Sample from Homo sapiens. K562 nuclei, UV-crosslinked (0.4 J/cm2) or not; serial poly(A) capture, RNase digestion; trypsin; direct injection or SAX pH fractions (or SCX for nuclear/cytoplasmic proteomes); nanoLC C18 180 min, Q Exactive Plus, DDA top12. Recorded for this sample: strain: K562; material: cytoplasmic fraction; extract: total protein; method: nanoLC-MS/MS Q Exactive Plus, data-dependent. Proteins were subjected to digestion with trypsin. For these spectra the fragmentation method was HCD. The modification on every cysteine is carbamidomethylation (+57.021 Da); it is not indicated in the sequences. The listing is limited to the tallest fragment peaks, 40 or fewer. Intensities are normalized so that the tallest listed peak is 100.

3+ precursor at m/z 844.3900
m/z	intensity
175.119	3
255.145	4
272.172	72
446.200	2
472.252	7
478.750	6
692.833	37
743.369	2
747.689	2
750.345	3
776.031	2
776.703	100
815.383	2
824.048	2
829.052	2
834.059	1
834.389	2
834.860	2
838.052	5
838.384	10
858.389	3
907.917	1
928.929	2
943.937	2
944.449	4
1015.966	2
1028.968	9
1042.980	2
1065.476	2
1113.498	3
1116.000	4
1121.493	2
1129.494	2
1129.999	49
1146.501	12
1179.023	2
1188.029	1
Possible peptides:
* SDSRAQAVSEDAGGNEGRAAEAEPR with an M+1 precursor - very likely, 90%
Mods: none
Formula: C98H160N36O43
Share of listed intensity explained: 88%
From protein: Eukaryotic translation initiation factor 3 subunit B (EIF3B, P55884)
Position in protein: 117-141
Residues whose order the peaks leave open: S1-D2, A5-A7, S9-E10, A12-E16, G17-R18, A19-E21
Assigned peaks: y1 (175.119), y2-NH3 (255.145), y2 (272.172), b4 (446.200), y4 (472.252), y9²⁺ (478.750), y14²⁺ (692.833), y7 (743.369), y22³⁺ (747.689), y15²⁺ (750.345), y23³⁺ (776.703), precursor-H2O³⁺ (838.052), precursor-NH3³⁺ (838.384), y17²⁺ (858.389), y18²⁺ (907.917), y21²⁺ (1042.980), b22²⁺ (1065.476), b23-NH3²⁺ (1121.493), b23²⁺ (1129.999), b11 (1146.501)